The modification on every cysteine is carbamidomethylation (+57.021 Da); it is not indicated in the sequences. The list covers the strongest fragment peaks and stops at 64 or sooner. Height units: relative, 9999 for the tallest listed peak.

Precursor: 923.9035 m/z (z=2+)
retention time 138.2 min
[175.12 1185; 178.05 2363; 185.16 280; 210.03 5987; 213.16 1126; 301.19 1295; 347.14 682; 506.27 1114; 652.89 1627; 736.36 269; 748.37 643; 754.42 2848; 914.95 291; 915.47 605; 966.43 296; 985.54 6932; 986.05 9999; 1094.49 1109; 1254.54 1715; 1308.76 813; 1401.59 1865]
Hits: {"SVCVFCGASMGANPAYR": "99%"}
Modified residues: only the fixed ones; Molecular formula: C77H119N23O24S3; Calculated monoisotopic mass: 1845.7960 Da; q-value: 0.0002; Protein match: Cytokinin riboside 5'-monophosphate phosphoribohydrolase (PP_4871, Q88DF4)
Fragment annotation: y13 at 1401.59 | y12 at 1254.54 | y1 at 175.12 | y4 at 506.27 | y11 at 1094.49 | b3 at 347.14 | y7 at 748.37 | y9 at 966.43

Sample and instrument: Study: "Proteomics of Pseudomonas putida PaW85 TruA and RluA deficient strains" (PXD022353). The sample was prepared from Pseudomonas putida KT2440. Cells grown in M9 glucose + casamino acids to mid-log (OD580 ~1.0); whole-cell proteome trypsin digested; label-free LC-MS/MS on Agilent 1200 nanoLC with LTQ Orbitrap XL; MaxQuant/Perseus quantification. Recorded for this sample: strain: PaW85 (KT2440 isogenic); material: whole cells; genotype: truA deletion; medium: M9 glucose + casamino acids; time: mid-log phase. The protease used was trypsin. Mass spectrometer: LTQ Orbitrap XL.